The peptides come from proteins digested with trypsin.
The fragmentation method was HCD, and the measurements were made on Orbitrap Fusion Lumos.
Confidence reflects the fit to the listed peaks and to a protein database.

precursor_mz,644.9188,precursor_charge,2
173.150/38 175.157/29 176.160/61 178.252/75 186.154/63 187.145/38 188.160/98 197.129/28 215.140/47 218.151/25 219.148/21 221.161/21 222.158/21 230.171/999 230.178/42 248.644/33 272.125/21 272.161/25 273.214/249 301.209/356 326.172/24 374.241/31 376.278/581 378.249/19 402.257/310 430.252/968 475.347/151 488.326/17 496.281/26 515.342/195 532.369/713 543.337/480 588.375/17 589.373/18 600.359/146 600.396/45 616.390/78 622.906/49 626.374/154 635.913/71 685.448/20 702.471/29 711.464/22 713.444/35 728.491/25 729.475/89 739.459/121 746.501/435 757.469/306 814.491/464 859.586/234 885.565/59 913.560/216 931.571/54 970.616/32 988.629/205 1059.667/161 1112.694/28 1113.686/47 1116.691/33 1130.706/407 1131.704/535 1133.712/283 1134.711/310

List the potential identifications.
[+229.1629]-AEITIGVK[+229.1629]
How sure: 99%

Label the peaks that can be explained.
[(376.278, "y1"), (475.347, "y2"), (532.369, "y3"), (746.501, "y5"), (859.586, "y6"), (988.629, "y7"), (301.209, "b1"), (430.252, "b2"), (543.337, "b3"), (757.469, "b5"), (814.491, "b6"), (913.560, "b7"), (728.491, "y5-H2O"), (729.475, "y5-NH3"), (970.616, "y7-H2O"), (626.374, "b4-H2O"), (739.459, "b5-H2O"), (273.214, "a1"), (402.257, "a2"), (515.342, "a3"), (885.565, "a7"), (635.913, "p-H2O²⁺"), (187.145, "internal IT-CO"), (197.129, "internal IT-H2O"), (215.140, "internal IT"), (272.161, "internal TIG"), (230.171, "whole tag")]